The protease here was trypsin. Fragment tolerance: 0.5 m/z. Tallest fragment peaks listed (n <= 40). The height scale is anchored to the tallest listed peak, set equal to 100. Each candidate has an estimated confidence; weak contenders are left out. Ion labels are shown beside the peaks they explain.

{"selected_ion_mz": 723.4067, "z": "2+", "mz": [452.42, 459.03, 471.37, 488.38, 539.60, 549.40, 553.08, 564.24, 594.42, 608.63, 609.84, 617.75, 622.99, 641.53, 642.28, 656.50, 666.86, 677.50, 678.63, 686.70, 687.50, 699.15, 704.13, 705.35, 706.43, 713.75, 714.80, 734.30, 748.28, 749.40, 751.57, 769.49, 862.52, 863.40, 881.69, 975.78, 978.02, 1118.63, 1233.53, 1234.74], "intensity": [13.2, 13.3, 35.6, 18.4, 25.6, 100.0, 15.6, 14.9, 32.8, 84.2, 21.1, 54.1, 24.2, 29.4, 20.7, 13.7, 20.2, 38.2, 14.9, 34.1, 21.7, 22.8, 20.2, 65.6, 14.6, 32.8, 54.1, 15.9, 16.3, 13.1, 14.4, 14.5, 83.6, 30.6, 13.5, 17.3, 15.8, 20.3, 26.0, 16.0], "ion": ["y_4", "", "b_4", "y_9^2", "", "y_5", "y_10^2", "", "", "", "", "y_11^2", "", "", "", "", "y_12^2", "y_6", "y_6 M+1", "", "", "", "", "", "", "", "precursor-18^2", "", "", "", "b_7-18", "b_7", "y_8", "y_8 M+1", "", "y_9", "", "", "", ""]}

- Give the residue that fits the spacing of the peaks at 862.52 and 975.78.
  They sit 113.26 apart, and that matches leucine or isoleucine (L/I) (residue mass 113.08).

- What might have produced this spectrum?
  IVEEINAKPFASK, 0.99